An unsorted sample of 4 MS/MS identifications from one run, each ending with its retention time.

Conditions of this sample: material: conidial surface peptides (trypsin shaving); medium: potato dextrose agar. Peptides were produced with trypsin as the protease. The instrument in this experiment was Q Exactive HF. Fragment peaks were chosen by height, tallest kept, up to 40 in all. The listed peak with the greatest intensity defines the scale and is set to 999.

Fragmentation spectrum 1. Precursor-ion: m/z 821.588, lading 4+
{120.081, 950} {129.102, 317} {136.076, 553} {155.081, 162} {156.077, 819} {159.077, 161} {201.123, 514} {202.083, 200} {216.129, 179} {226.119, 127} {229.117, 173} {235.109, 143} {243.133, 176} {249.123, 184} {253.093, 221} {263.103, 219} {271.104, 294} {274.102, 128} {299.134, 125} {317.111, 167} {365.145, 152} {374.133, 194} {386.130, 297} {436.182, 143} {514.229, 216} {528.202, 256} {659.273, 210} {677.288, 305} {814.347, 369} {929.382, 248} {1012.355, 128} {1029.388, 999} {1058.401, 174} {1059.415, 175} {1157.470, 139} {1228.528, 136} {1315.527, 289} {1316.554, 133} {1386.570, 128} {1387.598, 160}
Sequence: GPSGNDGGNSADIEFDSNYASAVEDHYKDDH (99%)
Ions assigned:
{120.081, 950} [imm. F] {129.102, 317} [?] {136.076, 553} [imm. Y] {155.081, 162} [b2] {156.077, 819} [y1] {159.077, 161} [int SA] {201.123, 514} [int DI-CO] {202.083, 200} [int NS] {216.129, 179} [?] {226.119, 127} [?] {229.117, 173} [int DI] {235.109, 143} [int YA] {243.133, 176} [int IE] {249.123, 184} [?] {253.093, 221} [y2-H2O] {263.103, 219} [int FD] {271.104, 294} [y2] {274.102, 128} [int SAD] {299.134, 125} [b4] {317.111, 167} [int DSN] {365.145, 152} [int SNY] {374.133, 194} [?] {386.130, 297} [y3] {436.182, 143} [int SNYA] {514.229, 216} [y4] {528.202, 256} [b6] {659.273, 210} [y5-H2O] {677.288, 305} [y5] {814.347, 369} [y6] {929.382, 248} [y7] {1012.355, 128} [b12-NH3] {1029.388, 999} [b12] {1058.401, 174} [y8] {1059.415, 175} [?] {1157.470, 139} [y9] {1228.528, 136} [y10] {1315.527, 289} [?] {1316.554, 133} [?] {1386.570, 128} [y12] {1387.598, 160} [?]
Retention time: 47.0 min

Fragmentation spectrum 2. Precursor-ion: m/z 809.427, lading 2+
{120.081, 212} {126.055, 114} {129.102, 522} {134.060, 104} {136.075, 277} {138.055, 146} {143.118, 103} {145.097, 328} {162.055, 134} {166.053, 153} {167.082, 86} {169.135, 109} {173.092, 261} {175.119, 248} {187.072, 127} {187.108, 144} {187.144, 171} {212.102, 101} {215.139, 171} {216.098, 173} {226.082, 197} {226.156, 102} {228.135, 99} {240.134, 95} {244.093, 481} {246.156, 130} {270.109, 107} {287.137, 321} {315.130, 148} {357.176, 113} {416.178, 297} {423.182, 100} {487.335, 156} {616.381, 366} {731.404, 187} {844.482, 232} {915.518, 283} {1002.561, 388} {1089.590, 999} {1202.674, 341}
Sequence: TANELSSALDEKIAR (99%)
Ions assigned:
{120.081, 212} [?] {126.055, 114} [?] {129.102, 522} [?] {134.060, 104} [?] {136.075, 277} [?] {138.055, 146} [?] {143.118, 103} [?] {145.097, 328} [a2] {162.055, 134} [?] {166.053, 153} [?] {167.082, 86} [?] {169.135, 109} [?] {173.092, 261} [b2] {175.119, 248} [y1] {187.072, 127} [?] {187.108, 144} [?] {187.144, 171} [?] {212.102, 101} [?] {215.139, 171} [?] {216.098, 173} [int NE-CO] {226.082, 197} [int NE-H2O] {226.156, 102} [?] {228.135, 99} [?] {240.134, 95} [?] {244.093, 481} [int NE] {246.156, 130} [y2] {270.109, 107} [b3-NH3] {287.137, 321} [b3] {315.130, 148} [int ANE] {357.176, 113} [int NEL] {416.178, 297} [b4] {423.182, 100} [?] {487.335, 156} [y4] {616.381, 366} [y5] {731.404, 187} [y6] {844.482, 232} [y7] {915.518, 283} [y8] {1002.561, 388} [y9] {1089.590, 999} [y10] {1202.674, 341} [y11]
Retention time: 44.6 min

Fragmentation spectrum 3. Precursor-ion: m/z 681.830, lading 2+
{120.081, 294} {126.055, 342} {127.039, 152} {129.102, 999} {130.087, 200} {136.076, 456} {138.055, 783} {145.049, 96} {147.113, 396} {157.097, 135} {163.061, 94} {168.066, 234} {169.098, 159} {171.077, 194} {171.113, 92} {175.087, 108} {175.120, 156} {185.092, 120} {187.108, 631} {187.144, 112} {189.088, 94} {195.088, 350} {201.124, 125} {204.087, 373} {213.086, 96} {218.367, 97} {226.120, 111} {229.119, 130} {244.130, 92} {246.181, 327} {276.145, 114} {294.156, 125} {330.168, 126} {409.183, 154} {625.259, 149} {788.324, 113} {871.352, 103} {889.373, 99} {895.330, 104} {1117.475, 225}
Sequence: HGVDESYTLDVK (99%)
Ions assigned:
{120.081, 294} [?] {126.055, 342} [?] {127.039, 152} [?] {129.102, 999} [y1-H2O] {130.087, 200} [y1-NH3] {136.076, 456} [imm. Y] {138.055, 783} [?] {145.049, 96} [?] {147.113, 396} [y1] {157.097, 135} [?] {163.061, 94} [?] {168.066, 234} [?] {169.098, 159} [?] {171.077, 194} [?] {171.113, 92} [?] {175.087, 108} [?] {175.120, 156} [?] {185.092, 120} [?] {187.108, 631} [?] {187.144, 112} [?] {189.088, 94} [?] {195.088, 350} [b2] {201.124, 125} [?] {204.087, 373} [?] {213.086, 96} [?] {218.367, 97} [?] {226.120, 111} [?] {229.119, 130} [?] {244.130, 92} [?] {246.181, 327} [y2] {276.145, 114} [b3-H2O] {294.156, 125} [b3] {330.168, 126} [int TLD] {409.183, 154} [b4] {625.259, 149} [b6] {788.324, 113} [b7] {871.352, 103} [b8-H2O] {889.373, 99} [b8] {895.330, 104} [?] {1117.475, 225} [b10]
Retention time: 39.5 min

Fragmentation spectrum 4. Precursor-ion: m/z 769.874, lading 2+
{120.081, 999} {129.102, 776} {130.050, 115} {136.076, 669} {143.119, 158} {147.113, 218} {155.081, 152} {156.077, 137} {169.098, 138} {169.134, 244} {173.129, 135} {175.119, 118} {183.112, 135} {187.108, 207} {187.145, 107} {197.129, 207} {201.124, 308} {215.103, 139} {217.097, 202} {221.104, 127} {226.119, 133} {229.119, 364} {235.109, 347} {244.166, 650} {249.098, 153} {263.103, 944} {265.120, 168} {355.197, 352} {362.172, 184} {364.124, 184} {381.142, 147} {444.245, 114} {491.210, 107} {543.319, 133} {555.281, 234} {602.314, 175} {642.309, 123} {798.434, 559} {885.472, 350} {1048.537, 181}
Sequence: FDVEYSPVGTAEPK (99%)
Ions assigned:
{120.081, 999} [imm. F] {129.102, 776} [y1-H2O] {130.050, 115} [?] {136.076, 669} [imm. Y] {143.119, 158} [?] {147.113, 218} [y1] {155.081, 152} [?] {156.077, 137} [?] {169.098, 138} [?] {169.134, 244} [int PV-CO] {173.129, 135} [?] {175.119, 118} [?] {183.112, 135} [?] {187.108, 207} [int DV-CO] {187.145, 107} [?] {197.129, 207} [int PV] {201.124, 308} [int VE-CO] {215.103, 139} [int DV] {217.097, 202} [?] {221.104, 127} [?] {226.119, 133} [?] {229.119, 364} [int VE] {235.109, 347} [a2] {244.166, 650} [y2] {249.098, 153} [?] {263.103, 944} [b2] {265.120, 168} [?] {355.197, 352} [y3-H2O] {362.172, 184} [b3] {364.124, 184} [?] {381.142, 147} [?] {444.245, 114} [y4] {491.210, 107} [b4] {543.319, 133} [?] {555.281, 234} [int PVGTAE] {602.314, 175} [y6] {642.309, 123} [?] {798.434, 559} [y8] {885.472, 350} [y9] {1048.537, 181} [y10]
Retention time: 46.3 min